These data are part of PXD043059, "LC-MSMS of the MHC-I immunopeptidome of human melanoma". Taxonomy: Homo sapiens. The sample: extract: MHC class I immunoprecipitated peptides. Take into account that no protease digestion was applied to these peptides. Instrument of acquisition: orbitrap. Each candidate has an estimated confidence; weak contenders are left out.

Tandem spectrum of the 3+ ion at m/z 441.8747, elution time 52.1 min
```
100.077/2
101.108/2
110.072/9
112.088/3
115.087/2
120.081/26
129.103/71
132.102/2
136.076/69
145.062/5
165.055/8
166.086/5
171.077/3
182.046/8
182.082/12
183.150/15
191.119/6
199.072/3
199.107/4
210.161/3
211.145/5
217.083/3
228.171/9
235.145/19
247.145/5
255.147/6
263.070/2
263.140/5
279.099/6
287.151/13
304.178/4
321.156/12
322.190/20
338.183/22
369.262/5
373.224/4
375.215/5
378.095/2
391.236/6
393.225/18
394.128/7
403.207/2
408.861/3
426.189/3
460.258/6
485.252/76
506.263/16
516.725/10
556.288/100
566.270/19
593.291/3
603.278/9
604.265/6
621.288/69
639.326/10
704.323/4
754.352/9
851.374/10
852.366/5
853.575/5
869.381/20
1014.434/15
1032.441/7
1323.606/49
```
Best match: KVYDDM(+15.99)AFRY (confidence 99%)
PTMs: oxidation on M6
Monoisotopic mass: 1322.5965 Da
Intensity explained: 68%
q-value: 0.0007
From protein: Putative lipid scramblase CLPTM1 (CLPTM1, O96005)
Residues: 469-478
Protein's organism: Homo sapiens
Order taken from the database: K1-V2
Annotation:
- y1+, 182.082
- y2+, 338.183
- y3+, 485.252
- y4+, 556.288
- b2+, 228.171
- b3+, 391.236
- b4+, 506.263
- b5+, 621.288
- y2-NH3+, 321.156
- y5-CH4SO+, 639.326
- y6-CH4SO+, 754.352
- y7-CH4SO+, 869.381
- y8-CH4SO+, 1032.441
- b2-H2O+, 210.161
- b2-NH3+, 211.145
- b3-H2O+, 373.224
- b5-H2O+, 603.278
- b5-NH3+, 604.265
- b6-CH4SO+, 704.323
- a1+, 101.108
- a5+, 593.291
- p+, 1323.606
- int. VY-CO, 235.145
- int. DM(+15.99), 263.070
- int. VY, 263.140
- int. YD, 279.099
- int. FR, 304.178
- int. AFR, 375.215
- int. DDM(+15.99), 378.095
- int. YDD, 394.128
- imm. R-NH3, 112.088
- imm. F, 120.081
- imm. Y, 136.076